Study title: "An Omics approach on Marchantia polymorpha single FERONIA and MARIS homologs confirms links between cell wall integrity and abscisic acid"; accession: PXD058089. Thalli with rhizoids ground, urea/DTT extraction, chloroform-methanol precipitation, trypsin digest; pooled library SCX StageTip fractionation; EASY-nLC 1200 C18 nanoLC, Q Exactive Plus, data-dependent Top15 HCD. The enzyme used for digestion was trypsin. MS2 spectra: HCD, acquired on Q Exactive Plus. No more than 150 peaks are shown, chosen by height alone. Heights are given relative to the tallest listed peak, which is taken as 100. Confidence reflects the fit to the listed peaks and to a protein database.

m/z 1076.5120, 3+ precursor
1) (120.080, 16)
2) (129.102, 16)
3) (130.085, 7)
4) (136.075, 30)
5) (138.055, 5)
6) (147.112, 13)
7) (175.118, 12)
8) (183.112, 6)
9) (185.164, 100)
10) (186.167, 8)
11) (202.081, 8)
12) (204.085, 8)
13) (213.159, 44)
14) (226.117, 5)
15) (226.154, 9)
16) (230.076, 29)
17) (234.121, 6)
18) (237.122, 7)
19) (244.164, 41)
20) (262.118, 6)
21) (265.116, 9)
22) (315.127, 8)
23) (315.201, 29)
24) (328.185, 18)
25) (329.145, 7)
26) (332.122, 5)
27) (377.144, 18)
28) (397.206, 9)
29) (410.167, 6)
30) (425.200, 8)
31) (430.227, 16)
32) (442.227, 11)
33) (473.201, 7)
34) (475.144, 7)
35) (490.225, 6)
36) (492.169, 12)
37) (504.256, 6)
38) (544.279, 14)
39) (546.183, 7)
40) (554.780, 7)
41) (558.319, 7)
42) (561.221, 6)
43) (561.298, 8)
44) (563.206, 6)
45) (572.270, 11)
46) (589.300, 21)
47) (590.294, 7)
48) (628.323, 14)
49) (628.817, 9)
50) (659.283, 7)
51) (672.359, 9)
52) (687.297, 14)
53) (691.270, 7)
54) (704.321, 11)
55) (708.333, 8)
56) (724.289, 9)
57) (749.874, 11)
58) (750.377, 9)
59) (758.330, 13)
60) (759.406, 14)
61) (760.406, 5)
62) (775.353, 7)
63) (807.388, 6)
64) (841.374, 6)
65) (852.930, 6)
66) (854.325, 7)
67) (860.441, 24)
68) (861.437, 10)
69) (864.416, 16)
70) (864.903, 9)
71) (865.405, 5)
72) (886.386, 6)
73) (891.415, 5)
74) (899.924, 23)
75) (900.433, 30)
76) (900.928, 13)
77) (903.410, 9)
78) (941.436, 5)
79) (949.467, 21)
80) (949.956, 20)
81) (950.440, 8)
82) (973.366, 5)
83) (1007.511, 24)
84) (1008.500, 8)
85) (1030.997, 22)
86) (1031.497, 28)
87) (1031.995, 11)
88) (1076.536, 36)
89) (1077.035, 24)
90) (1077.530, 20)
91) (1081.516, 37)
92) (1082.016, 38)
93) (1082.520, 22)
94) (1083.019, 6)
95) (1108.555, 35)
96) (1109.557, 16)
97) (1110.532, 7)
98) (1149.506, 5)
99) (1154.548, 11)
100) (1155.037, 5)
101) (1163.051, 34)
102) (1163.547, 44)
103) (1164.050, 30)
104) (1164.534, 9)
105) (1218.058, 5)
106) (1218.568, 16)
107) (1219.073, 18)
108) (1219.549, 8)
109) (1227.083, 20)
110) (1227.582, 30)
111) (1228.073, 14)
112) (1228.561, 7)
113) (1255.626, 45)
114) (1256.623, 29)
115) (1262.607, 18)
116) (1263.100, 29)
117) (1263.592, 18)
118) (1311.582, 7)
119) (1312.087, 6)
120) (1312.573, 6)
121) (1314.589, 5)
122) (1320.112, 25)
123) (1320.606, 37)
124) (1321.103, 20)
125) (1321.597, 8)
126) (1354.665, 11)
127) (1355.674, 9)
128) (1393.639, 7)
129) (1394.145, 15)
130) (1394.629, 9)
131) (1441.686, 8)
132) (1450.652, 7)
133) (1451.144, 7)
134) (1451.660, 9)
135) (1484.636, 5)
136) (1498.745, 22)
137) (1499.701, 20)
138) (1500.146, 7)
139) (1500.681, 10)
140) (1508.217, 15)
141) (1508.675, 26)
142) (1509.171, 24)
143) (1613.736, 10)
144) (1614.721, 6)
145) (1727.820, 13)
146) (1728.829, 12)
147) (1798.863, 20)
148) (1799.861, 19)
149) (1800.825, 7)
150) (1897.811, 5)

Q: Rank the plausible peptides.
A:
1) LVDNFDAQYTYVANDGSVFTFTSNKDAPK 0.99

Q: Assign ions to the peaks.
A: y1 +K = 147.112, y2 +P = 244.164, y3 +A = 315.201, y4 +D = 430.227, y5 +K = 558.319, y6 +N = 672.359, y7 +S = 759.406, y8 +T = 860.441, y9 +F = 1007.511, y9^2 = 504.256, y10 +T = 1108.555, y10^2 = 554.780, y11 +F = 1255.626, y11^2 = 628.323, y14 +GSV = 1498.745, y14^2 = 749.874, y15^2 +D = 807.388, y16 +N = 1727.820, y16^2 = 864.416, y17 +A = 1798.863, y17^2 = 899.924, y18^2 +V = 949.467, y19^2 +Y = 1030.997, y20^2 +T = 1081.516, y21^2 +Y = 1163.051, y22^2 +Q = 1227.083, y23^2 +A = 1262.607, y24^2 +D = 1320.112, y25^2 +F = 1393.639, y26^2 +N = 1450.652, b2 +LV = 213.159, b3 +D = 328.185, b4 +N = 442.227, b5 +F = 589.300, b6 +D = 704.321, b7 +A = 775.353, b8 +Q = 903.410, b13 = 1500.681, y1-H2O = 129.102, y1-NH3 = 130.085, y2-H2O = 226.154, y17-NH3^2 = 891.415, y21-NH3^2 = 1154.548, y22-H2O^2 = 1218.058, y22-NH3^2 = 1218.568, y24-NH3^2 = 1311.582, y26-H2O^2 = 1441.686, b4-NH3 = 425.200, b5-NH3 = 572.270, b6-NH3 = 687.297, b7-NH3 = 758.330, b8-NH3 = 886.386, b10-H2O = 1149.506, a2 = 185.164, a5 = 561.298, internal SN = 202.081, internal DN = 230.076, internal NF-CO = 234.121, internal YT-CO = 237.122, internal NF = 262.118, internal YT = 265.116, internal DAQ = 315.127, internal VDN = 329.145, internal DNF = 377.144, internal DNFD = 492.169, imm(F) = 120.080, imm(Y) = 136.075, a2 isotope = 186.167, y14^2 isotope = 750.377, y7 isotope = 760.406, y8 isotope = 861.437, y17^2 isotope = 900.433, y17^2 2nd isotope = 900.928, y19^2 isotope = 1031.497, y19^2 2nd isotope = 1031.995, y20^2 isotope = 1082.016, y20^2 2nd isotope = 1082.520, y20^2 3rd isotope = 1083.019, y10 isotope = 1109.557, y21^2 isotope = 1163.547, y21^2 2nd isotope = 1164.050, y22-NH3^2 isotope = 1219.073, y22^2 isotope = 1227.582, y22^2 2nd isotope = 1228.073, y11 isotope = 1256.623, y23^2 isotope = 1263.100, y23^2 2nd isotope = 1263.592, y24-NH3^2 isotope = 1312.087, y24^2 isotope = 1320.606, y24^2 2nd isotope = 1321.103, y24^2 3rd isotope = 1321.597, y25^2 isotope = 1394.145, y26^2 isotope = 1451.144, y16 isotope = 1728.829, y17 isotope = 1799.861

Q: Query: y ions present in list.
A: y1, y2, y3, y4, y5, y6, y7, y8, y9, y10, y11, y14, y15, y16, y17, y18, y19, y20, y21, y22, y23, y24, y25 and y26.